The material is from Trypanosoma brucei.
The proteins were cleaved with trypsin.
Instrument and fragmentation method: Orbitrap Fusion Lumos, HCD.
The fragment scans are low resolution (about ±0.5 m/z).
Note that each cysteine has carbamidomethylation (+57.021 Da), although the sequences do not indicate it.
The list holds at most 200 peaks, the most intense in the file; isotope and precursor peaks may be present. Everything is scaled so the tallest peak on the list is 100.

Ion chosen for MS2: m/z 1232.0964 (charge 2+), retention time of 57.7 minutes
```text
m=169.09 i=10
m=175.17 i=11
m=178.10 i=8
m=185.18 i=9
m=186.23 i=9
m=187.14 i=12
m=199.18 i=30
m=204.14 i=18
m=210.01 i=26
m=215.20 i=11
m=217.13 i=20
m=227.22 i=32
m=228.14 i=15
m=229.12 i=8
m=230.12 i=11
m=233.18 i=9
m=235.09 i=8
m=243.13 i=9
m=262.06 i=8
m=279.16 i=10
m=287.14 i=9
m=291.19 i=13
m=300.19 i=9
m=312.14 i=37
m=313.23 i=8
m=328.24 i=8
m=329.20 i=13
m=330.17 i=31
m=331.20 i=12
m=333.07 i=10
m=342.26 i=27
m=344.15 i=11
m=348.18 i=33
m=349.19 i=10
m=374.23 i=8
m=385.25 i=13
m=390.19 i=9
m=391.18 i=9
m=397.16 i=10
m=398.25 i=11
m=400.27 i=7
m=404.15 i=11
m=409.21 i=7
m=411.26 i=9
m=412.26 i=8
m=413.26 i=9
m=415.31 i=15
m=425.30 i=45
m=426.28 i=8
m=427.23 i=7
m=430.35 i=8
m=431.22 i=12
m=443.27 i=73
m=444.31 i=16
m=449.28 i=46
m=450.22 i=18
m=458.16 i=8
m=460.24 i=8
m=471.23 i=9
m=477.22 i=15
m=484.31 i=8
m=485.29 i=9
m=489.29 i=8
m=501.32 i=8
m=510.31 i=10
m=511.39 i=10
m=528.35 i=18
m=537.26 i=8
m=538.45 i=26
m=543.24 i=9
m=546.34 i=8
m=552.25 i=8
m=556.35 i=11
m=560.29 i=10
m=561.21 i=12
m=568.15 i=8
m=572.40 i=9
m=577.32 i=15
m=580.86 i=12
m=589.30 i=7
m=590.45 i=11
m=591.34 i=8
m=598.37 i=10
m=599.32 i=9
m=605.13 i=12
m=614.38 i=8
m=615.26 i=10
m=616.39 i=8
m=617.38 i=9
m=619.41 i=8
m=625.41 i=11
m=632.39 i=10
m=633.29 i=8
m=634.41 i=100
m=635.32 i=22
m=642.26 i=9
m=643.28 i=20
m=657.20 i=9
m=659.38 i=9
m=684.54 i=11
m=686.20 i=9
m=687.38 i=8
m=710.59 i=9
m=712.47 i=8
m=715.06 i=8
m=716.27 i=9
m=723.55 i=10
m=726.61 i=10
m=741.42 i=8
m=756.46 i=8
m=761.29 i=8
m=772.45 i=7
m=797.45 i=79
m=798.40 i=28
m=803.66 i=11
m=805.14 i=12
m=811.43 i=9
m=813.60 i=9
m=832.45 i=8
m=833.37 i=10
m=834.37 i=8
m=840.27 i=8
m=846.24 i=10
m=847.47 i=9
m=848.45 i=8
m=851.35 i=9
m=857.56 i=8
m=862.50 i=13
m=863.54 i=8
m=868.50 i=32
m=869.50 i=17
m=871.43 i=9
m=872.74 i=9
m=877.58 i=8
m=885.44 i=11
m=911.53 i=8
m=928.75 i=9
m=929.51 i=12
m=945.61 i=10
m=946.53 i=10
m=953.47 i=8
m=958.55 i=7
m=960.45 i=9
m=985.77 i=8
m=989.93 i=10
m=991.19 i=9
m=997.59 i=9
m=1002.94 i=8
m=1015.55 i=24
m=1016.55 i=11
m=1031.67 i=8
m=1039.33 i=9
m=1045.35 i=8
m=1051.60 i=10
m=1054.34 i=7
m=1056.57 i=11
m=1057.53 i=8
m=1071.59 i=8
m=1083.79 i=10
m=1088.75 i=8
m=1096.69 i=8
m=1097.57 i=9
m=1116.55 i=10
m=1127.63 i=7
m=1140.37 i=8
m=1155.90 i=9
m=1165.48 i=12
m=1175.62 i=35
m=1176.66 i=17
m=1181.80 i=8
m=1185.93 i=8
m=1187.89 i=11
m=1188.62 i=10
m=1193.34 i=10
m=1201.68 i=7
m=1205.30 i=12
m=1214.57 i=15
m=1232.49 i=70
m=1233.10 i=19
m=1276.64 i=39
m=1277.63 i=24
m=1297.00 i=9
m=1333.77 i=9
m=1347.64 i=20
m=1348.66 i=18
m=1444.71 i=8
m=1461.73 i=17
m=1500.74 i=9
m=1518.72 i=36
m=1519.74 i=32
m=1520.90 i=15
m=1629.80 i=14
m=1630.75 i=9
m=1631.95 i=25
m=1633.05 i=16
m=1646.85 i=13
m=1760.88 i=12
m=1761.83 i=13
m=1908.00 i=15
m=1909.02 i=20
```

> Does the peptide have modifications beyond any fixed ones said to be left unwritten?
The answer is no.

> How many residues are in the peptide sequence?
Number of residues: 23.

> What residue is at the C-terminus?
Lysine [K].

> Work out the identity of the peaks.
204.14 → y2
291.19 → y3
348.18 → y4
449.28 → y5
577.32 → y6
634.41 → y7
797.45 → y8
868.50 → y9
1015.55 → y10
1175.62 → y11
1276.64 → y12
1347.64 → y13
1461.73 → y14
1518.72 → y15
1646.85 → y16
1760.88 → y17
1908.00 → y18
227.22 → b2
342.26 → b3
443.27 → b4
556.35 → b5
945.61 → b8
1116.55 → b10
187.14 → y2-NH3
560.29 → y6-NH3
617.38 → y7-NH3
1444.71 → y14-NH3
1500.74 → y15-H2O
425.30 → b4-H2O
538.45 → b5-H2O
199.18 → a2
415.31 → a4
528.35 → a5
1088.75 → a10
444.31 → b4 13C
450.22 → y5 13C
635.32 → y7 13C
798.40 → y8 13C
869.50 → y9 13C
1016.55 → y10 13C
1176.66 → y11 13C
1277.63 → y12 13C
1348.66 → y13 13C
1519.74 → y15 13C
1761.83 → y17 13C
1909.02 → y18 13C

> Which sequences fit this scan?
- LIDTIFNQGNATCFAYGQTGSGK - 99%

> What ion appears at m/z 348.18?
m/z 348.18 is identified as y4, representing the last 4 residues (GSGK), charge 1+.

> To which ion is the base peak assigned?
m/z 634.41 is identified as y7, representing the last 7 residues (GQTGSGK), charge 1+.

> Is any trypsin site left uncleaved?
Missed sites: 0.